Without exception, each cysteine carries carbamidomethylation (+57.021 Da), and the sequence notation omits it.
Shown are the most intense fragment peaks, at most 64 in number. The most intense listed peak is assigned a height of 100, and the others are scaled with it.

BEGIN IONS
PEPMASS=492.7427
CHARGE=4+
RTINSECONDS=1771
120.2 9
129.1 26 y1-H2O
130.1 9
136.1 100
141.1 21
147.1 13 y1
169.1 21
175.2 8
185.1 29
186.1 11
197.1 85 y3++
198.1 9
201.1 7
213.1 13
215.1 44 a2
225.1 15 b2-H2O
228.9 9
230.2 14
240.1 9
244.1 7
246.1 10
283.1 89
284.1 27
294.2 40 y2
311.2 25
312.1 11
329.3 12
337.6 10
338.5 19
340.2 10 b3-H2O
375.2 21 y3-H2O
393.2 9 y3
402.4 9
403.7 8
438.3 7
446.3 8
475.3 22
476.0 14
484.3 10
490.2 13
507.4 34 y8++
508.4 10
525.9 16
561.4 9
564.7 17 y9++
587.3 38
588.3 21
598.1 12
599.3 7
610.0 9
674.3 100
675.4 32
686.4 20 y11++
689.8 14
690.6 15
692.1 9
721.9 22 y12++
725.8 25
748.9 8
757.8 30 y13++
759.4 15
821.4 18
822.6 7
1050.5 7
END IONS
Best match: EIDPAANEDVRVEHVM(+15.99)K (0.99)
Modified residues: oxidation on M16 | Molecular formula: C82H134N24O30S | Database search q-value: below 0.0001 | Protein: Acyl-acyl-carrier protein desaturase DesA2 (desA2, I7GF12) | Residues: 123-139 | Measured neutral mass: 1966.942 Da

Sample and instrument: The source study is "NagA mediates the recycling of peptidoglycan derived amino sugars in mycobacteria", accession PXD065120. Species of origin: Mycolicibacterium smegmatis. Experimental condition: material: whole cells; medium: Middlebrook 7H9; time: mid-exponential phase (OD600 0.8); genotype: nagA deletion mutant. The enzyme used for digestion was trypsin. Acquisition was done on Orbitrap Fusion. Fragment tolerance: 0.5 m/z.